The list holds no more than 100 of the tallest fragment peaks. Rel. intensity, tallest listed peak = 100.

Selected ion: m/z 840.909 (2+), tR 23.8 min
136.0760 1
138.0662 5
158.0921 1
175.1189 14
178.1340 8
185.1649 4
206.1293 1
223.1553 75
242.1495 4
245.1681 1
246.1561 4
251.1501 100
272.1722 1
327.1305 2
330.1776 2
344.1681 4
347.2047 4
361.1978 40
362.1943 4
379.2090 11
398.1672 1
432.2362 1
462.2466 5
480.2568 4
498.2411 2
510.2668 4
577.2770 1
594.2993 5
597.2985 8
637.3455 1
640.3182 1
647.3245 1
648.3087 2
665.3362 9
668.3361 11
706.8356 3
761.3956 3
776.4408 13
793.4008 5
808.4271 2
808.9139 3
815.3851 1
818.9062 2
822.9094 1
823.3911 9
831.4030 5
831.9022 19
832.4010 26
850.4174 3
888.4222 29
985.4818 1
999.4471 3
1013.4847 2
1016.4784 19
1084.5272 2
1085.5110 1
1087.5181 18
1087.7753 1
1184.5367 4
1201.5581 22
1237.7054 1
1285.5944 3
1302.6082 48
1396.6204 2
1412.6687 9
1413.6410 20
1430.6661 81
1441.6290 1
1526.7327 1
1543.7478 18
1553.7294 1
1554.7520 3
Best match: HLQTNAQGYASYTAR, 0.99
PTMs: none; Chemical formula: C72H109N23O24; Share of listed intensity explained: 88%; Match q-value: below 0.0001; Taxon: Frankia alni; Neutral mass: 1679.803 Da
Peaks accounted for: 136.0760 is imm(Y), 158.0921 is y1-17, 175.1189 is y1, 223.1553 is a2, 242.1495 is internal LQ, 246.1561 is y2, 251.1501 is b2, 330.1776 is y3-17, 347.2047 is y3, 361.1978 is b3-18, 379.2090 is b3, 462.2466 is b4-18, 480.2568 is b4, 498.2411 is b9-18^2, 510.2668 is y4, 577.2770 is b5-17, 594.2993 is b5, 597.2985 is y5, 637.3455 is a6, 647.3245 is b6-18, 648.3087 is b6-17, 665.3362 is b6, 668.3361 is y6, 706.8356 is y13-18^2, 793.4008 is b7, 831.4030 is y7, 831.9022 is prec-18^2, 832.4010 is prec-17^2, 850.4174 is b8, 888.4222 is y8, 985.4818 is a9, 999.4471 is y9-17, 1013.4847 is b9, 1016.4784 is y9, 1084.5272 is b10, 1087.5181 is y10, 1184.5367 is y11-17, 1201.5581 is y11, 1302.6082 is y12, 1413.6410 is y13-17, 1430.6661 is y13, 1526.7327 is y14-17, 1543.7478 is y14

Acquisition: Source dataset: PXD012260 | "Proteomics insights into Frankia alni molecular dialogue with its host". The analysed material came from Frankia alni ACN14a. Experimental condition: strain: ACN14a. Proteins were proteolysed with trypsin. Source instrument: Q Exactive.